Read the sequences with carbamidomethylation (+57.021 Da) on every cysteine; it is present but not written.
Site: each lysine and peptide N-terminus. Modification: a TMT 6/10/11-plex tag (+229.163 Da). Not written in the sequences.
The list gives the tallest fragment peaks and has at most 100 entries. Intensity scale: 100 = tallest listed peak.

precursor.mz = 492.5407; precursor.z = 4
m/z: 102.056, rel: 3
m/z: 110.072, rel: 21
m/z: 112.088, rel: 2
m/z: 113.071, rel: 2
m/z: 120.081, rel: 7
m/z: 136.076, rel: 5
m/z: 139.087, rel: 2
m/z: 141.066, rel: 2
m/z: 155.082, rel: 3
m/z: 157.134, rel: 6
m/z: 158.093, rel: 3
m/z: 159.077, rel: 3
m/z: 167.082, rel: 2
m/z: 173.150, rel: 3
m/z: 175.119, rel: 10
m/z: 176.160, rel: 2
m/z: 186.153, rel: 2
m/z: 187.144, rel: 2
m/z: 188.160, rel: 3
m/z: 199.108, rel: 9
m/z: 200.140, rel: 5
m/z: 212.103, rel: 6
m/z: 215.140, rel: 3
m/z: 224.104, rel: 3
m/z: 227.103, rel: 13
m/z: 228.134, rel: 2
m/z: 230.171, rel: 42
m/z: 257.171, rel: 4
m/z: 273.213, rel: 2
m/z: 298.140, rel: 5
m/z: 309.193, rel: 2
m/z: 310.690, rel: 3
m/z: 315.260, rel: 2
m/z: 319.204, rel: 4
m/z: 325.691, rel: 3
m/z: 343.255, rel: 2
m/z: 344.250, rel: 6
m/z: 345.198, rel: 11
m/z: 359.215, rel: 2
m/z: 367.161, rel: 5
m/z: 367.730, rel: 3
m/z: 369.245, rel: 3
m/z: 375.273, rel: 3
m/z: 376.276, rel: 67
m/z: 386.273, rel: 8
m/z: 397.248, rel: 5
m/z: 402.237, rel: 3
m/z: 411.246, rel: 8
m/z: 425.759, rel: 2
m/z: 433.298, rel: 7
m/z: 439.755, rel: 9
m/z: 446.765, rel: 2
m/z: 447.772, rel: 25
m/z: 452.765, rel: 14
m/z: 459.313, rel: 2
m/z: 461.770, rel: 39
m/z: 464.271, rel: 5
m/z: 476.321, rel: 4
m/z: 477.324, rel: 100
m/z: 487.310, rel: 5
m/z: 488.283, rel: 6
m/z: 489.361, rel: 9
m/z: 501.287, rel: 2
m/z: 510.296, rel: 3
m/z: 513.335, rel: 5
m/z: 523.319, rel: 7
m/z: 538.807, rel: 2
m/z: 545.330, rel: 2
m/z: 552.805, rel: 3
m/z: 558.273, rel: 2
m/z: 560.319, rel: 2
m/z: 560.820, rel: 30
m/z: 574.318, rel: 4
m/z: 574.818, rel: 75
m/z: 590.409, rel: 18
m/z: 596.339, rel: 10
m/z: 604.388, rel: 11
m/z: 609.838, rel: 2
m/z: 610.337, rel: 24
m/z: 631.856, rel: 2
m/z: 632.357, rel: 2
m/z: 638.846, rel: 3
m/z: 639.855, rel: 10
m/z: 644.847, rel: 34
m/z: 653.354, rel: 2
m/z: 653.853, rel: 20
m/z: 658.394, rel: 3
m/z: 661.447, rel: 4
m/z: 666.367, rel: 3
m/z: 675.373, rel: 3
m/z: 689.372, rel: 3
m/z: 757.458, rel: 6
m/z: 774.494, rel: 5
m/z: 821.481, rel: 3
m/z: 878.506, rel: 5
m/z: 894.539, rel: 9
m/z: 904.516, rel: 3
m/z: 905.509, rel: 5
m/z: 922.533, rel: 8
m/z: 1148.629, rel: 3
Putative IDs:
1) RPGPPSTPEASAITK: confident
PTMs: only the fixed ones
Theoretical neutral mass: 1966.1253 Da
Intensity explained: 64%
Bond coverage: 12 of 14
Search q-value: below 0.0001
Species: Mus musculus
Order not shown by the fragments: P2-P4
Fragment annotation:
- Imm-E, 102.06
- Imm-R-NH3, 112.09
- int. AS-H2O, 141.07
- int. PG, 155.08
- int. AS, 159.08
- int. IT-CO, 187.14
- int. TP, 199.11
- int. IT, 215.14
- int. PE, 227.10
- intact tag, 230.17
- int. PEA, 298.14
- b4-NH3(2+), 310.69
- b4(2+), 319.20
- b5-NH3(2+), 359.22
- b5(2+), 367.73
- y1, 376.28
- b1, 386.27
- b6-H2O(2+), 402.24
- b6(2+), 411.25
- b7-H2O(2+), 452.77
- y2-H2O, 459.31
- b7(2+), 461.77
- y2, 477.32
- p-NH3(4+), 488.28
- b8-H2O(2+), 501.29
- b8(2+), 510.30
- b3-NH3, 523.32
- b9(2+), 574.82
- y3, 590.41
- b10(2+), 610.34
- b11-H2O(2+), 644.85
- b11(2+), 653.85
- y4, 661.45
- b12(2+), 689.37
- b6, 821.48
- a7, 894.54
- b7-H2O, 904.52
- b7-NH3, 905.51
- b7, 922.53
- b9, 1148.63

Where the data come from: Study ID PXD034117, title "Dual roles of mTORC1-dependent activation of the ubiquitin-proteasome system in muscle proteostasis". This sample is of Mus musculus origin. The sample: material: skeletal muscle. The protein sample was treated with trypsin for digestion. Measurements were performed with Q Exactive HF as the instrument.